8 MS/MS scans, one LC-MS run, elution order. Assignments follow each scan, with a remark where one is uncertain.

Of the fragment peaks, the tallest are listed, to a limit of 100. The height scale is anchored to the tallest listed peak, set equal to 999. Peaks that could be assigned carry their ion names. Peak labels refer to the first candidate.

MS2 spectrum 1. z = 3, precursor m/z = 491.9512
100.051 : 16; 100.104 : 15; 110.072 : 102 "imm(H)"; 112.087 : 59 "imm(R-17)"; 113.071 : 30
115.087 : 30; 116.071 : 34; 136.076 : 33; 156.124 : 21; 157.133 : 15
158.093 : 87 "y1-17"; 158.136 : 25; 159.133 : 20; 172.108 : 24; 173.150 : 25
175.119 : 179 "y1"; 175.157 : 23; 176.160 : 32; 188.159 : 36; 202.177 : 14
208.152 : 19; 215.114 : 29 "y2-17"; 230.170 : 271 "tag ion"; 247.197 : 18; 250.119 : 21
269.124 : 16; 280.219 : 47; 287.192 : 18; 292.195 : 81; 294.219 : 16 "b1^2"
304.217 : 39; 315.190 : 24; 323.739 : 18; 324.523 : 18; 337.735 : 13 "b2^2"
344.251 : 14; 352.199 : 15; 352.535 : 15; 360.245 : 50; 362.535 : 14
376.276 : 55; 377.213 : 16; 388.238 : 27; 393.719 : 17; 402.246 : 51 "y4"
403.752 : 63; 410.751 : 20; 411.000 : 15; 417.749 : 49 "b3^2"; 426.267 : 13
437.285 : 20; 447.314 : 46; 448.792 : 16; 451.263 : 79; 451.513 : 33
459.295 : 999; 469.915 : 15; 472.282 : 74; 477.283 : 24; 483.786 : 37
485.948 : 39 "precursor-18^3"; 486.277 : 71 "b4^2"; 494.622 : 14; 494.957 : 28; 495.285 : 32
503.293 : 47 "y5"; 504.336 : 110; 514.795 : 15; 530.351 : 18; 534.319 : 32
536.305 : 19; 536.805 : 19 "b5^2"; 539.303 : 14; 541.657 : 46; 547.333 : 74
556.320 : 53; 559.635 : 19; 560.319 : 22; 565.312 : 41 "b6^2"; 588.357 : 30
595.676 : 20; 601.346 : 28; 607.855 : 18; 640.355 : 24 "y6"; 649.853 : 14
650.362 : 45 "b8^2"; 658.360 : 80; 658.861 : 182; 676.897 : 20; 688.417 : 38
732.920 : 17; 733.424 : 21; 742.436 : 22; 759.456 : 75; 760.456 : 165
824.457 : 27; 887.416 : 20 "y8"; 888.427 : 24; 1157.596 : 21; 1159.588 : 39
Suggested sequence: [+229.1629]-K[+229.1629]SC[+57.0215]HTGLGR (very likely, 90%)
Modified residues: a TMT 6/10/11-plex tag on the N-terminus, a TMT 6/10/11-plex tag on K1 and carbamidomethylation on C3 | Precursor neutral mass: 1472.832 Da

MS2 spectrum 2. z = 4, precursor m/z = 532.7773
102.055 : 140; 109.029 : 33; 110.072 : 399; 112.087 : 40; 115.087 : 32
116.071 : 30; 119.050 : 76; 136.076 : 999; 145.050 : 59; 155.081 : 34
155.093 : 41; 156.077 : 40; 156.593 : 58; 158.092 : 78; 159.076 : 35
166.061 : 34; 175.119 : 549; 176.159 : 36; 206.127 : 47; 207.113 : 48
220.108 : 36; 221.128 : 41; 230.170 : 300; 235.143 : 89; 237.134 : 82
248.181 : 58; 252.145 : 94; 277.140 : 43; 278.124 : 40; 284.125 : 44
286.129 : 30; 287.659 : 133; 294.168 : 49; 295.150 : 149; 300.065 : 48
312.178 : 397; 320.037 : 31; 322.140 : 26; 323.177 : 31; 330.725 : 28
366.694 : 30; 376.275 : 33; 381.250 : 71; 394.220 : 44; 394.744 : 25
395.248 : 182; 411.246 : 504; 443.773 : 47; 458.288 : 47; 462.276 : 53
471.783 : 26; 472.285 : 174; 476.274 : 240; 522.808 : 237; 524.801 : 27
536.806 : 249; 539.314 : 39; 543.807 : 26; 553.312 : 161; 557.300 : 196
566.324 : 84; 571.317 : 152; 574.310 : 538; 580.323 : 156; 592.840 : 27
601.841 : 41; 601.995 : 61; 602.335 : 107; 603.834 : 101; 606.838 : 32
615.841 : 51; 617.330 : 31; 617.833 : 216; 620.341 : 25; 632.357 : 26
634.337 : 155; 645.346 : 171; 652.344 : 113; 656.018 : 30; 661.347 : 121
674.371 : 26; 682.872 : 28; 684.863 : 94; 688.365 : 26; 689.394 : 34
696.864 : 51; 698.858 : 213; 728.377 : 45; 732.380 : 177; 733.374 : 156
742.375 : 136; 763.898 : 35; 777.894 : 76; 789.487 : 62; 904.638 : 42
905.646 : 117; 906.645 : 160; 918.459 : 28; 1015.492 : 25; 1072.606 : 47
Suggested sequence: no peptide assigned
Precursor neutral mass: 2127.080 Da

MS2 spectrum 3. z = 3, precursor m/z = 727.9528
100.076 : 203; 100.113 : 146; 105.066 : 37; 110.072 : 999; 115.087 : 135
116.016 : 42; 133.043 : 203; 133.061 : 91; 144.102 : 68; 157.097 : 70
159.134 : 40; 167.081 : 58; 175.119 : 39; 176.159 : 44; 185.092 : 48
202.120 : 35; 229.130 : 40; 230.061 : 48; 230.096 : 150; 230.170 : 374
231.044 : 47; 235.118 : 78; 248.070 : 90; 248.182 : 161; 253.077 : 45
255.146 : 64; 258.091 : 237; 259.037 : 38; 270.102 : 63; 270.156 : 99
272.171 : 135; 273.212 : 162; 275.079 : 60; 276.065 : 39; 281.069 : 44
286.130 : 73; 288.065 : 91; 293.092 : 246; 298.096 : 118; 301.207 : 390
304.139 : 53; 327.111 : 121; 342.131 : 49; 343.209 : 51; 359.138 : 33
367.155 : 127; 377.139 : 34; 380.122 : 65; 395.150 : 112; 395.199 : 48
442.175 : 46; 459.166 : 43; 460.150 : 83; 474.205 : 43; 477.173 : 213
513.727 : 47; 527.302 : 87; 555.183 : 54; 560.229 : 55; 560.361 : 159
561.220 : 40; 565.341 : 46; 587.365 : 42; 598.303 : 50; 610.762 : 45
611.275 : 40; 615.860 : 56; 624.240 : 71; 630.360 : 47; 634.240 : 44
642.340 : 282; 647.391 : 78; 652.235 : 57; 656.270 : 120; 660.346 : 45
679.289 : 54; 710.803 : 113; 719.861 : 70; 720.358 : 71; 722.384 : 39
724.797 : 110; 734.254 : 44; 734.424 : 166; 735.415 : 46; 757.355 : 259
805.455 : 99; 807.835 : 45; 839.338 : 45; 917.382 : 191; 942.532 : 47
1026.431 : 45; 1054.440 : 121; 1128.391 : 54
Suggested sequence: unidentified
Precursor neutral mass: 2180.837 Da

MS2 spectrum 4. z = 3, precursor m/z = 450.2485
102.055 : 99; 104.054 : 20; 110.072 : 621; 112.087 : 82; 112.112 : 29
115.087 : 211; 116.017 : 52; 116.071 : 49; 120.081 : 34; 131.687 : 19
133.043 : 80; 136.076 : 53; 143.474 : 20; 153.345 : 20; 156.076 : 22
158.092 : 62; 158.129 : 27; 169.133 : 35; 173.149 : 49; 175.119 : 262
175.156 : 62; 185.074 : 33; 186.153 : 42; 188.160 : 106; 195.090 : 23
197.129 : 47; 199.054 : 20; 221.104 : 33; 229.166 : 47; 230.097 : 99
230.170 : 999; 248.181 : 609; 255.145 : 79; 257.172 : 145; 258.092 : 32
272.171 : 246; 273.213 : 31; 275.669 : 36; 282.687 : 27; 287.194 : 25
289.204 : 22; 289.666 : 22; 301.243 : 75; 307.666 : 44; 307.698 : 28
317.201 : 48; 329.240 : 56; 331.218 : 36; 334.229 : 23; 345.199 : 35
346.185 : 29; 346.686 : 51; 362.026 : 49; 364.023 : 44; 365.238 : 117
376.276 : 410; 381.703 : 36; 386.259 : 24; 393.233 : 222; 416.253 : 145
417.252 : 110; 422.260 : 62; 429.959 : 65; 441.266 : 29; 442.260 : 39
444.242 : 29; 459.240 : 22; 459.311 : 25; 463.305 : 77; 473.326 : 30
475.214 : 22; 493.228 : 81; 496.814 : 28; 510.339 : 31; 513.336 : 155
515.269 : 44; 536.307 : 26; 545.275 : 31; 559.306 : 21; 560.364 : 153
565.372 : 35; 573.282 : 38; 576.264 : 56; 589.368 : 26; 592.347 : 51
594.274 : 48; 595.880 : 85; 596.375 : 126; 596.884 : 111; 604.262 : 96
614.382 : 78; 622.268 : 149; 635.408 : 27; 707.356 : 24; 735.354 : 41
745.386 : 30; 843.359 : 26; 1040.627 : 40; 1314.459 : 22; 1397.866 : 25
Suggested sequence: no reliable match
Precursor neutral mass: 1347.724 Da

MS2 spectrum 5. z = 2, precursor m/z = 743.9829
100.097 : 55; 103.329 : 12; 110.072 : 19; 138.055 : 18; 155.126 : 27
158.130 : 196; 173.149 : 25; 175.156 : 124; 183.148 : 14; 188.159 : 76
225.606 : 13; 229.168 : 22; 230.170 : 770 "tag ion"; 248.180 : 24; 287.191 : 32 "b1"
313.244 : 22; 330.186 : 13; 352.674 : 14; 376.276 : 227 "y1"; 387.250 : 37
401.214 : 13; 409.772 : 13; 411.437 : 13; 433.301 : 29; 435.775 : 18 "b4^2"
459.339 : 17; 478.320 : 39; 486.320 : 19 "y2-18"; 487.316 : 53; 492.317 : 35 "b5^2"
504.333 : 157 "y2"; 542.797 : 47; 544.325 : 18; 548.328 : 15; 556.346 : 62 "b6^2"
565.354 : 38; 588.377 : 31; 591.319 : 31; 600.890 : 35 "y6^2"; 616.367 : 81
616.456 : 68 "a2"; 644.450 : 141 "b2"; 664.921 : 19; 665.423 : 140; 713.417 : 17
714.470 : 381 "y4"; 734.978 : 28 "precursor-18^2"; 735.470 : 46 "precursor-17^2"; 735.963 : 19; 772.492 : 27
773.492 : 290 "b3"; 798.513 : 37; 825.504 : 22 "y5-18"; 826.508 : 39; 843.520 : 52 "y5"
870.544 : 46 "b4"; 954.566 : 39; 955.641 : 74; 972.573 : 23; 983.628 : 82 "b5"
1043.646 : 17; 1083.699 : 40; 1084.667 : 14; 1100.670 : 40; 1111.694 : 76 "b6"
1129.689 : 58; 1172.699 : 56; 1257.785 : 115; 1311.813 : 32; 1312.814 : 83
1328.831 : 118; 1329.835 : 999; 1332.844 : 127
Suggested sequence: [+229.1629]-GK[+229.1629]EPIQK[+229.1629] (near certain, 99%)
Modified residues: a TMT 6/10/11-plex tag on the N-terminus, a TMT 6/10/11-plex tag on K2 and a TMT 6/10/11-plex tag on K7 | Precursor neutral mass: 1485.951 Da

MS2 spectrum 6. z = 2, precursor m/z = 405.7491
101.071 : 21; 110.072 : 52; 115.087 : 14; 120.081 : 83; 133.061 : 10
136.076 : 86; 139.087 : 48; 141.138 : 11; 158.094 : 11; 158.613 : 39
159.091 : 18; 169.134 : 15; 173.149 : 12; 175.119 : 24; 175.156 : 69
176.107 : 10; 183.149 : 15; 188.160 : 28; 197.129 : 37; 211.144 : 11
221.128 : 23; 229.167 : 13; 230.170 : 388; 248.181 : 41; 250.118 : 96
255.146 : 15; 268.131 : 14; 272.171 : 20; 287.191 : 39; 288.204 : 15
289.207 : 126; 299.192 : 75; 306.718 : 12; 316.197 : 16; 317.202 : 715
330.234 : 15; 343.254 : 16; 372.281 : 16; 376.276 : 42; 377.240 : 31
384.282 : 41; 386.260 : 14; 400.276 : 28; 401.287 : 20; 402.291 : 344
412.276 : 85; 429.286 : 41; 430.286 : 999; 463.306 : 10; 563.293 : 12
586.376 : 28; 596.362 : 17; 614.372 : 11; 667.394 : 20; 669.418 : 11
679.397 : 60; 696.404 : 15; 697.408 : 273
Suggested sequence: unknown
Precursor neutral mass: 809.484 Da

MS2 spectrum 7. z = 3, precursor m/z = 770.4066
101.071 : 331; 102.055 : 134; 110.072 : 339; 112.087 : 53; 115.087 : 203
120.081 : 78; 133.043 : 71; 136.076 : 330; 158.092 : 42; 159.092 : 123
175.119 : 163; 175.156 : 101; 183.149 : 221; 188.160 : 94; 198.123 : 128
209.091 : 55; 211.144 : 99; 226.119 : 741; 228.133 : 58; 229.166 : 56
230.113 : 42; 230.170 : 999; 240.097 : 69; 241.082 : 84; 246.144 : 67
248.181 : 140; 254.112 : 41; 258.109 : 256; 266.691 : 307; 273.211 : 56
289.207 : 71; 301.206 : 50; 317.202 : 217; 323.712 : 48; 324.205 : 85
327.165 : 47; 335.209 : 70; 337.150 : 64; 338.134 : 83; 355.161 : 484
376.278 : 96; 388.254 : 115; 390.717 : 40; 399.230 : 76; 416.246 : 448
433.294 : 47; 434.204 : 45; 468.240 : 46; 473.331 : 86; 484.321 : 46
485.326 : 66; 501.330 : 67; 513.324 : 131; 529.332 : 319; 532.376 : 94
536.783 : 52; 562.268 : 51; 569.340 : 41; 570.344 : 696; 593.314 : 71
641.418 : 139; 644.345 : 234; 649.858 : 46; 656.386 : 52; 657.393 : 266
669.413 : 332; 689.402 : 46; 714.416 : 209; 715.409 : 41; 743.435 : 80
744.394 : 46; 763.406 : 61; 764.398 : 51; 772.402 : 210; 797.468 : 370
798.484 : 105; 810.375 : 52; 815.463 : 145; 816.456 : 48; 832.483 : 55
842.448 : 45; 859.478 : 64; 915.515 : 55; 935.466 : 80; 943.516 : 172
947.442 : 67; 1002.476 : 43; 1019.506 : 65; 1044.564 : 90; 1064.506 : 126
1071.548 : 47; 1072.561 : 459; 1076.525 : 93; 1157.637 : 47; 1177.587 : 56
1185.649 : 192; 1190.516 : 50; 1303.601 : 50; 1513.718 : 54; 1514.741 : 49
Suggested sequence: no confident match
Precursor neutral mass: 2308.198 Da
Some peaks fit a peptide that may have been co-isolated: [+229.1629]-ADLDQYELLC[+57.0215]PDNK[+229.1629]R (3+, m/z 770.07): 175.12 -> y1 | 532.38 -> y2 | 644.35 -> b4 | 772.40 -> b5 | 935.47 -> b6 | 1064.51 -> b7 | 1177.59 -> b8

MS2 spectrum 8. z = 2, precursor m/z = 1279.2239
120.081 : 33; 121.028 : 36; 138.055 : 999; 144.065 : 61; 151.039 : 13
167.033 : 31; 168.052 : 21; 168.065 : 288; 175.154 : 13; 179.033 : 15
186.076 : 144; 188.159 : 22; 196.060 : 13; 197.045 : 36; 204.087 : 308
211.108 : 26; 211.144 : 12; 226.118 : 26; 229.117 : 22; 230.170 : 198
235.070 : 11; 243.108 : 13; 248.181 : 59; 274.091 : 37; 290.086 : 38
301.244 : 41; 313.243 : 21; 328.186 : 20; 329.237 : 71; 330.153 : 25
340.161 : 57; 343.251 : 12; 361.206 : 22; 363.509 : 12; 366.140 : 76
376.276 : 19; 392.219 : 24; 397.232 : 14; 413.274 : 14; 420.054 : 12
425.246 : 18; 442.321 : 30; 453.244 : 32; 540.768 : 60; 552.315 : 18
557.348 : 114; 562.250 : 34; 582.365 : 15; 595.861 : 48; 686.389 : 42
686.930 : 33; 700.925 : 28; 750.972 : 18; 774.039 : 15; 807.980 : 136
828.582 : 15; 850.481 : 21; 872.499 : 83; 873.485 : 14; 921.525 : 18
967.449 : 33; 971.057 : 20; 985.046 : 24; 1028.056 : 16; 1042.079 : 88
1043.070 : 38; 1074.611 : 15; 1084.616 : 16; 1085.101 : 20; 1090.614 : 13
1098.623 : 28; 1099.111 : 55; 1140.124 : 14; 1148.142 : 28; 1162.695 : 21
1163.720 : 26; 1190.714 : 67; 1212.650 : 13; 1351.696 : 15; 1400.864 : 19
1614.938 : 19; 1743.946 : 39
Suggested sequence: unknown
Precursor neutral mass: 2556.433 Da

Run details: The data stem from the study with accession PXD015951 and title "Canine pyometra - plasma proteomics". This one is from Canis lupus familiaris. Plasma proteome profiles of dogs with pyometra, a uterine inflammatory disease from secondary bacterial infection, were compared with clinically healthy dogs. Six healthy and six affected bitches were analysed with TMT sixplex labelling, with a pooled internal standard in each set. Lithium-heparin plasma; BCA, reduction (DTT), alkylation (IAA), acetone precipitation, trypsin digestion; TMT sixplex labelling with pooled internal standard at 126; nanoLC C18 50 cm, 120 min gradient; Q Exactive Plus DDA Top8 positive mode, HCD. Proteolytic enzyme: trypsin. Spectra from Q Exactive Plus.